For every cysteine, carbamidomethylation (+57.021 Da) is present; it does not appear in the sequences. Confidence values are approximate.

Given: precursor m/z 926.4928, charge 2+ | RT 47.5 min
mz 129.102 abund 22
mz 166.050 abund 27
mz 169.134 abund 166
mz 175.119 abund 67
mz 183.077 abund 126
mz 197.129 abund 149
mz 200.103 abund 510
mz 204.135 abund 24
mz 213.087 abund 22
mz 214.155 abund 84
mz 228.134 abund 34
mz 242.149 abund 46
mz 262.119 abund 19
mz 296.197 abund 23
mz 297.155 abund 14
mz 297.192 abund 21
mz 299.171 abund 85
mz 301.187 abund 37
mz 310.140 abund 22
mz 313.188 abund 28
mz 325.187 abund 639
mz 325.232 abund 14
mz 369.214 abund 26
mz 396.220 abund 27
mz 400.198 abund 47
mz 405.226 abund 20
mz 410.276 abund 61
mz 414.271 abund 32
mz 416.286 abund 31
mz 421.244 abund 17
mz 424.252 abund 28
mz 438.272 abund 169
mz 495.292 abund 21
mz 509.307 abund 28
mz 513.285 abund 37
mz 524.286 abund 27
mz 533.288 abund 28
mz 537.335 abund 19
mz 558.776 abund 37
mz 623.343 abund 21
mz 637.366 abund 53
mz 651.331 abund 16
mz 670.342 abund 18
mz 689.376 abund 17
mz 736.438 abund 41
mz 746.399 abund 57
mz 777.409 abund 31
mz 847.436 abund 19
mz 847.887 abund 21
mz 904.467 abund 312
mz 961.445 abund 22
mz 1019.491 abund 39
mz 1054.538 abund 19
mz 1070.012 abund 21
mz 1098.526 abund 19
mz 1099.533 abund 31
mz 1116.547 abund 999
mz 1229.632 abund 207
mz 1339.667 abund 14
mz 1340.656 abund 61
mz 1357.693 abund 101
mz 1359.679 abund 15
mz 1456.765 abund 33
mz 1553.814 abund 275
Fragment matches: 169.13 = internal VP-CO; 175.12 = y1; 183.08 = b2-NH3; 197.13 = internal VP; 200.10 = b2; 213.09 = internal PD; 214.16 = internal QL-CO; 228.13 = internal QV; 242.15 = internal QL; 296.20 = internal VPV; 299.17 = b3; 325.19 = internal QVP; 396.22 = b4; 405.23 = y3; 424.25 = internal QVPV; 438.27 = internal PVQL; 495.29 = b5; 533.29 = y4; 558.78 = y11^2; 623.34 = b6; 670.34 = y13-H2O^2; 689.38 = y6; 736.44 = b7; 746.40 = y7; 777.41 = y15^2; 847.44 = y8; 904.47 = y9; 1019.49 = y10; 1098.53 = y11-H2O; 1099.53 = y11-NH3; 1116.55 = y11; 1229.63 = y12; 1339.67 = y13-H2O; 1340.66 = y13-NH3; 1357.69 = y13; 1456.77 = y14; 1553.81 = y15
Shortlist:
* AQVPVQLPDGTGGVQMVR 0.99
Modifications: none
Calculated mass: 1850.9673 Da
Precursor error: +2.0 ppm
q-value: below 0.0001
Residues the ladder does not order: A1-Q2, G13-V14, M16-V17

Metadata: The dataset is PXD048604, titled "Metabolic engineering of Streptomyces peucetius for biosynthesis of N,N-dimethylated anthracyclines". The sample is from Streptomyces peucetius subsp. caesius. Proteins were subjected to digestion with trypsin. Tandem mass spectra were obtained on Q Exactive HF by means of HCD fragmentation.